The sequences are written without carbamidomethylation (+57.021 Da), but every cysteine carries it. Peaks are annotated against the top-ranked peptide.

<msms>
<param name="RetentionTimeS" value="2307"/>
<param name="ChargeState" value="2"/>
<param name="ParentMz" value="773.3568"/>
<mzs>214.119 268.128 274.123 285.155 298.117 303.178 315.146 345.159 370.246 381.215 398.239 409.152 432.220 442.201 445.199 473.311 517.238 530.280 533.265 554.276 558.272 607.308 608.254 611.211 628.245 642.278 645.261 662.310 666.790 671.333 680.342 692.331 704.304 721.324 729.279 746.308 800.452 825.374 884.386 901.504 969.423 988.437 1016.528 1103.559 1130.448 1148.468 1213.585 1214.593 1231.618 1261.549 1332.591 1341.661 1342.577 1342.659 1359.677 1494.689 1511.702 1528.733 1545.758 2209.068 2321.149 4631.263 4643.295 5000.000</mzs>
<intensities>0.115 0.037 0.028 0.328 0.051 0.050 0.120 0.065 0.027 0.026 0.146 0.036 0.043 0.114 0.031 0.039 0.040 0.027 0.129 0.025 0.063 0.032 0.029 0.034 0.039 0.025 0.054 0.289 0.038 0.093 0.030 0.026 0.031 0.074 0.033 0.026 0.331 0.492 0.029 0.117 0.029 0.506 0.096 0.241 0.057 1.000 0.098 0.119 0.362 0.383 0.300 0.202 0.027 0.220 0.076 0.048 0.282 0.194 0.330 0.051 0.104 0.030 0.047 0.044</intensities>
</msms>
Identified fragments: 303.178 -> y2; 432.220 -> y3; 533.265 -> y4; 662.310 -> y5; 825.374 -> y6; 988.437 -> y7; 1148.468 -> y8; 1261.549 -> y9; 1332.591 -> y10; 214.119 -> b2; 285.155 -> b3; 398.239 -> b4; 558.272 -> b5; 1130.448 -> y8-H2O; 268.128 -> b3-NH3; 381.215 -> b4-NH3; 704.304 -> b6-NH3; 370.246 -> a4; 274.123 -> internal IC; 345.159 -> internal AIC
Possible peptides: {"NVAICYYETEQR": "99%"}
PTMs: only the fixed ones
Formula: C66H100N18O23S
Error: +3.9 ppm
Matched intensity: 50%
Backbone bonds with an ion: 9 of 11
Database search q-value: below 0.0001
Neutral mass: 1544.699 Da

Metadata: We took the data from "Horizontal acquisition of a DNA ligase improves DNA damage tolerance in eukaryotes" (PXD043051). The biological source of the sample is Adineta vaga. Sample conditions: material: whole animal soluble protein extract. The digestion used trypsin. The measurements were made on timsTOF Pro.